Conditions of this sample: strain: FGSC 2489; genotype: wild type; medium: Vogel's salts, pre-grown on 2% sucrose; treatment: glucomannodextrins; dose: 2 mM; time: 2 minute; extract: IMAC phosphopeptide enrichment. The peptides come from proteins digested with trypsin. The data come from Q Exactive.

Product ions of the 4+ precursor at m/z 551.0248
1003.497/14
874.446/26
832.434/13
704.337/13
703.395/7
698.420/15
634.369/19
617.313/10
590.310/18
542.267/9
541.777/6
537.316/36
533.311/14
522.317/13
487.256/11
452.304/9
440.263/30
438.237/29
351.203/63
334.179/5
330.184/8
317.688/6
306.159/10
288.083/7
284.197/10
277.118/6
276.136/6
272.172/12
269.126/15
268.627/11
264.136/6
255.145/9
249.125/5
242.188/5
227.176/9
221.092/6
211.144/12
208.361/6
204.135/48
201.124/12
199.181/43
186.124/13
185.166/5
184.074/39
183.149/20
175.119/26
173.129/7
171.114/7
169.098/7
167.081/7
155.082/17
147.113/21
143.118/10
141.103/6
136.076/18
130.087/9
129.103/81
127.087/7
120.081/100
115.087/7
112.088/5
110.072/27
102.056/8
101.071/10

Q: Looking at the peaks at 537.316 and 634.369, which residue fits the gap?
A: The spacing of 97.053 matches proline (P), whose residue mass is 97.053.

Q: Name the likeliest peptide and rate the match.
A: LKPIFEFQPGNES(ph)PPPAPR
Probability correct: 0.99

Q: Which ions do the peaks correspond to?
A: 101.071 (Imm-Q); 102.056 (Imm-E); 112.088 (Imm-R-NH3); 120.081 (Imm-F); 175.119 (y1); 242.188 (b2); 255.145 (y2-NH3); 269.126 (PGN internal); 272.172 (y2); 317.688 (y6 2+); 440.263 (y4); 487.256 (PIFE internal); 537.316 (y5); 634.369 (y6); 703.395 (y7-H3PO4); 832.434 (y8-H3PO4); 1003.497 (y10-H3PO4)

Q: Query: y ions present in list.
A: y1, y2, y4, y5 and y6.

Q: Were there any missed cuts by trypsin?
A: No missed sites.

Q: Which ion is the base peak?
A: What appears at m/z 120.081 is Imm-F, namely the immonium ion of phenylalanine.